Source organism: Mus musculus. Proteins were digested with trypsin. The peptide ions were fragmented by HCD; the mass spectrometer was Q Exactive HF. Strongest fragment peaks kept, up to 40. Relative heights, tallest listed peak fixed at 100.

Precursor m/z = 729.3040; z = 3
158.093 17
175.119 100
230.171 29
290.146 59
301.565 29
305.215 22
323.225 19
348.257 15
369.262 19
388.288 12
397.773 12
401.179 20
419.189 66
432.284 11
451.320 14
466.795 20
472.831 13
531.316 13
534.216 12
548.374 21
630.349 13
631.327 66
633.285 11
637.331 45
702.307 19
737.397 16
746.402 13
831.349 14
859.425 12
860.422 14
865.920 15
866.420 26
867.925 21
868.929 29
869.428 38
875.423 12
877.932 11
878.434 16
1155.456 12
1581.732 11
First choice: (tmtpro)-K(tmtpro)GS(ph)S(ph)EES(ph)VDEDR (99%)
Modifications: a TMTpro tag on the N-terminus, a TMTpro tag on K1, phosphorylation on S3, phosphorylation on S4 and phosphorylation on S7; Chemical formula: C67[13C]14H137N18[15N]4O41P3; Precursor mass error: +1.2 ppm; Bonds covered: 7 of 11; Protein match: Ankyrin-2 (Ank2, Q8C8R3); Location: 1697-1708; Neutral mass: 2184.890 Da
Peak labels:
158.093 y1-NH3+
175.119 y1+
290.146 y2+
305.215 intact tag
369.262 b1++
397.773 b2++
401.179 y3-H2O+
419.189 y3+
432.284 b3-H3PO4++
534.216 y4+
633.285 y5+
702.307 y6-H3PO4+
831.349 y7-H3PO4+